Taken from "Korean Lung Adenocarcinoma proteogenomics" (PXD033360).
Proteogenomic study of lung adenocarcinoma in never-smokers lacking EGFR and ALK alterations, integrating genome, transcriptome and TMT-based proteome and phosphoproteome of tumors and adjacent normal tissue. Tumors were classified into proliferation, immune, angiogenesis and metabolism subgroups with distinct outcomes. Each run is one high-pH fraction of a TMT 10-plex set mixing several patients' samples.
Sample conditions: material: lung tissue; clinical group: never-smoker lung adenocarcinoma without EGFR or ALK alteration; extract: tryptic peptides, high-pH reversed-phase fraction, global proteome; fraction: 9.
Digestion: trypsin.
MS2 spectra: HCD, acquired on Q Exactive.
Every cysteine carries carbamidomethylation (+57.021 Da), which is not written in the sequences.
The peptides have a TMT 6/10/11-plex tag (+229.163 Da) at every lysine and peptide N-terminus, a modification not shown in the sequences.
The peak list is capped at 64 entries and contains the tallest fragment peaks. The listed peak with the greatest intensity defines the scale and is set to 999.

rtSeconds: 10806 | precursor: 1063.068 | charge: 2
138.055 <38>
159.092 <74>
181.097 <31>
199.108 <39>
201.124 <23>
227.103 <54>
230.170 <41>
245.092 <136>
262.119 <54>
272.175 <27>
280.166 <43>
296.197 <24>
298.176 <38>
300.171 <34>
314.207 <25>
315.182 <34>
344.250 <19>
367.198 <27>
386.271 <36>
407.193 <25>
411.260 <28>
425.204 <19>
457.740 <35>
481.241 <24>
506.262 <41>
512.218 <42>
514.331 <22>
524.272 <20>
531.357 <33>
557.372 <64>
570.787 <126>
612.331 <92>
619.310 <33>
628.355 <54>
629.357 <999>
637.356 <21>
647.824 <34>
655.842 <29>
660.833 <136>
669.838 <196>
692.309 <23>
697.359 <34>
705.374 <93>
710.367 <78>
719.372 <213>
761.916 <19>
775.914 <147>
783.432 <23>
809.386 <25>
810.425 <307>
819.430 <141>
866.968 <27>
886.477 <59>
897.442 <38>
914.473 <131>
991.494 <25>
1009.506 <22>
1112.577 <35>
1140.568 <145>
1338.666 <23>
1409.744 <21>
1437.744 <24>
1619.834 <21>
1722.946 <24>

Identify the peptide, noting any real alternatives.
RGADPGMPEPTVLSLLWG, probability 99%

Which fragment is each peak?
159.092 (W immonium), 181.097 (internal PT-H2O), 199.108 (internal PT), 201.124 (internal TV), 227.103 (internal PE), 230.170 (tag ion), 262.119 (y2), 272.175 (internal LW-CO), 280.166 (internal PTV-H2O), 296.197 (internal TVL-H2O), 298.176 (internal PTV), 300.171 (internal LW), 314.207 (internal TVL), 386.271 (b1), 411.260 (internal PTVL), 425.204 (internal PEPT), 512.218 (internal PGMPE), 514.331 (b3), 524.272 (internal PEPTV), 570.787 (b9(2+)), 612.331 (b4-NH3), 619.310 (b10(2+)), 629.357 (b4), 637.356 (internal PEPTVL), 660.833 (b11-H2O(2+)), 669.838 (b11(2+)), 710.367 (b12-H2O(2+)), 719.372 (b12(2+)), 775.914 (b13(2+)), 783.432 (b6), 810.425 (b14-H2O(2+)), 819.430 (b14(2+)), 866.968 (b15-H2O(2+)), 886.477 (a7), 897.442 (b7-NH3), 914.473 (b7), 1112.577 (a9), 1140.568 (b9), 1338.666 (b11), 1409.744 (a12), 1437.744 (b12), 1619.834 (b14-H2O)

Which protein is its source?
Mitochondrial import receptor subunit TOM7 homolog (TOMM7, Q9P0U1), residues 38 to 55.

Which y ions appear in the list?
y2.